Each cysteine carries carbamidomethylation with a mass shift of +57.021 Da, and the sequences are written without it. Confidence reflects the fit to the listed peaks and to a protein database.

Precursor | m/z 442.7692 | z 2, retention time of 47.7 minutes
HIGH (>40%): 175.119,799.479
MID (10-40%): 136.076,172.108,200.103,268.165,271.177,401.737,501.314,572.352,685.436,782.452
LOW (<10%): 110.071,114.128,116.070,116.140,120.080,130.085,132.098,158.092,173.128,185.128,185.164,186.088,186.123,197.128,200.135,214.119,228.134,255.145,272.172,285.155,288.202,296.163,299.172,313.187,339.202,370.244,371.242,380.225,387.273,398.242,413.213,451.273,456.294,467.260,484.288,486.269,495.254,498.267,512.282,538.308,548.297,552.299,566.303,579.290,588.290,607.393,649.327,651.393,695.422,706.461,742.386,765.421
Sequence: [Dimethyl]-GNLANVIR (confidence 90%)
Modifications: dimethylation on the N-terminus
Calculated monoisotopic mass: 883.5239 Da
Precursor error: -0.1 ppm
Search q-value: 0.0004
Neutral mass: 883.524 Da
Assigned peaks:
y1-NH3	158.092
a2	172.108
y1	175.119
LA internal	185.128
AN internal	186.088
NV-CO internal	186.123
b2	200.103
NV internal	214.119
NL internal	228.134
y2-NH3	271.177
ANV internal	285.155
y2	288.202
b3-NH3	296.163
NLA internal	299.172
b3	313.187
y3-NH3	370.244
y3	387.273
LANV internal	398.242
NLAN internal	413.213
y4-NH3	484.288
b5	498.267
y4	501.314
y5	572.352
y6	685.436
y7-NH3	782.452
y7	799.479

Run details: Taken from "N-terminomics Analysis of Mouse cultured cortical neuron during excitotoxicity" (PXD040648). Organism: Mus musculus. The sample: strain: C57BL/6; material: primary cortical neurons (embryonic, 7 days in vitro); medium: neurobasal medium with B27; extract: N-terminal peptide enrichment (TAILS); fraction: fraction 2. The digesting enzyme was trypsin. Instrument = LTQ Orbitrap; fragmentation = HCD.